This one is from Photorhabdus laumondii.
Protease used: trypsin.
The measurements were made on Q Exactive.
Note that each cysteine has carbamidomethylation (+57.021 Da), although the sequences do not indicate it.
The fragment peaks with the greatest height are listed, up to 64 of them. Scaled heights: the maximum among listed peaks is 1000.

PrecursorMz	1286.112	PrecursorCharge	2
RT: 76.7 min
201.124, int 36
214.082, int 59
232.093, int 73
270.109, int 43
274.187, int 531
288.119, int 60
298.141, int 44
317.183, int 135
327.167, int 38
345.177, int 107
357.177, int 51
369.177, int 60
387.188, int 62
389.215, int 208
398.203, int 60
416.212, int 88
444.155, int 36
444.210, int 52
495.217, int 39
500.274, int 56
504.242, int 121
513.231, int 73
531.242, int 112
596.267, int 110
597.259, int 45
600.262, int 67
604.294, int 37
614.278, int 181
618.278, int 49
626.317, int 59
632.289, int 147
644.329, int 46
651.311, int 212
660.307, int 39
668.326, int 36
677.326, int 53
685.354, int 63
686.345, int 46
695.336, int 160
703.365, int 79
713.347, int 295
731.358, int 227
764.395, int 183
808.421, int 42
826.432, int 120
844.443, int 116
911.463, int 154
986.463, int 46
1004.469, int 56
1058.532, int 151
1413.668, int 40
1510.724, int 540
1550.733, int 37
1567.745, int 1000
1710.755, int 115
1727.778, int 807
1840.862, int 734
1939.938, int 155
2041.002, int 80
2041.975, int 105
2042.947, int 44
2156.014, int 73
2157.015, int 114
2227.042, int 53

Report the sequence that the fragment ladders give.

Precursor record: m/z 1286.112 | charge 2+ | neutral mass 2570.209 Da.

y fragments, read from the C-terminus, starting with one water and one proton (19.018):
y2 274.187: +255.169 = tentatively R + V, order unknown
y3 389.215: +115.028 = D
y4 504.242: +115.027 = D
y5 651.311: +147.069 = F
y6 764.395: +113.084 = L/I
y7 911.463: +147.068 = F
y8 1058.532: +147.069 = F
y? 1413.668: +355.136 = residues left unassigned
y? 1510.724: +97.056 = P
y? 1567.745: +57.021 = G
y? 1727.778: +160.033 = C(+57.02)
y? 1840.862: +113.084 = L/I
y? 1939.938: +99.076 = V
y? 2156.014: +216.076 = tentatively D + T, or E + S, order unknown
y? 2227.042: +71.028 = A
MH+ - last y ion: 344.17 = residues left unassigned

b ladder from the N-terminus, baseline proton = 1.007:
b? 232.093: +231.086 = tentatively A + C(+57.02), order unknown
b? 345.177: +113.084 = L/I
b? 416.212: +71.035 = A
b? 531.242: +115.030 = D
b? 632.289: +101.047 = T
b? 731.358: +99.069 = V
b? 844.443: +113.085 = L/I
b? 1004.469: +160.026 = C(+57.02)

Together the steps give [gap 231.086]LADTVLCGP[gap 355.136]FFLFDD[gap 255.169], with each open stretch written as its mass. Mass does not tell L from I, so L stands for either.

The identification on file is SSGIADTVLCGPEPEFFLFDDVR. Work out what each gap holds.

Gap 231.086 -> SSG (231.086)
Gap 355.136 -> EPE (355.138)
Gap 255.169 -> VR (255.170)
Peptide mass: 2570.200 Da (calculated).

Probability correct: 99%
Matched peaks:
| m/z | ion |
|---|---|
| 1567.745 | y13 |
| 1727.778 | y14 |
| 1840.862 | y15 |
| 1510.724 | y12 |
| 274.187 | y2 |
| 713.347 | b8-H2O |
| 731.358 | b8 |
| 651.311 | y5 |
| 389.215 | y3 |
| 764.395 | y6 |
| 614.278 | b7-H2O |
| 1939.938 | y16 |
| 911.463 | y7 |
| 1058.532 | y8 |
| 632.289 | b7 |
| 317.183 | a4 |
| 504.242 | y4 |
| 826.432 | b9-H2O |
| 844.443 | b9 |
| 1710.755 | y14-NH3 |
| 2157.015 | y18 iso1 |
| 531.242 | b6 |
| 345.177 | b4 |
| 416.212 | b5 |
| 703.365 | a8 |
| 232.093 | b3 |
| 513.231 | b6-H2O |
| 2156.014 | y18 |
| 600.262 | internal PEPEF |
| 387.188 | internal ADTV |
| 398.203 | b5-H2O |
| 288.119 | internal ADT |
| 214.082 | b3-H2O |
| 1004.469 | b10 |
| 2227.042 | y19 |
| 357.177 | internal GIAD |
| 986.463 | b10-H2O |
| 270.109 | internal ADT-H2O |
| 1413.668 | y11 |
| 327.167 | b4-H2O |
| 604.294 | a7 |
| 444.155 | internal CGPE |
| 201.124 | internal TV |